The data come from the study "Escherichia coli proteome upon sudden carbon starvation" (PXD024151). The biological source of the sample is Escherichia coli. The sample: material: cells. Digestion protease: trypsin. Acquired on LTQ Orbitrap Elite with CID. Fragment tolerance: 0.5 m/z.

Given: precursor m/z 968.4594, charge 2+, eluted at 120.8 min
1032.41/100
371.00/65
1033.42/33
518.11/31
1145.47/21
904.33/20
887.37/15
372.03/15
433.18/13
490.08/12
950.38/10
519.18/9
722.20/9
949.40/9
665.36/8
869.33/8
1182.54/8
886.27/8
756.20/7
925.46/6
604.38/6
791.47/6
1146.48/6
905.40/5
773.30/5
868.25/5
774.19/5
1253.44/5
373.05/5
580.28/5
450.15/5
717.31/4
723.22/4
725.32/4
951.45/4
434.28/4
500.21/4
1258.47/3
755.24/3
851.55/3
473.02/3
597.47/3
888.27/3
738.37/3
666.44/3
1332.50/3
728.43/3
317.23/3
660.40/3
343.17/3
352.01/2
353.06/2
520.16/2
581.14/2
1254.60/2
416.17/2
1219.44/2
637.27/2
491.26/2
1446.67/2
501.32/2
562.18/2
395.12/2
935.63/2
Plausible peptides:
1. MENDSTLLPSMLC[+57.0215]APTR: near certain, 99%
Molecular formula: C79H134N22O28S3 | Monoisotopic mass: 1934.8900 Da | Mass error: +7.4 ppm | Protein: Uncharacterized chaperone protein YegD (yegD, P36928) | Observed mass: 1934.904 Da | Residues the ladder does not order: M1-D4, S5-L7, P9-M11, C13-R17
Interpreted peaks: 1032.41: y9 | 1033.42: y9 M+1 | 1145.47: y10 | 904.33: b8 | 887.37: b8-NH3 | 490.08: b4 | 886.27: b8-H2O | 1146.48: y10 M+1 | 905.40: b8 M+1 | 773.30: b7-H2O | 717.31: y6 | 473.02: b4-NH3 | 888.27: b8-NH3 M+1 | 1332.50: b12 | 1219.44: b11 | 491.26: b4 M+1 | 1446.67: y13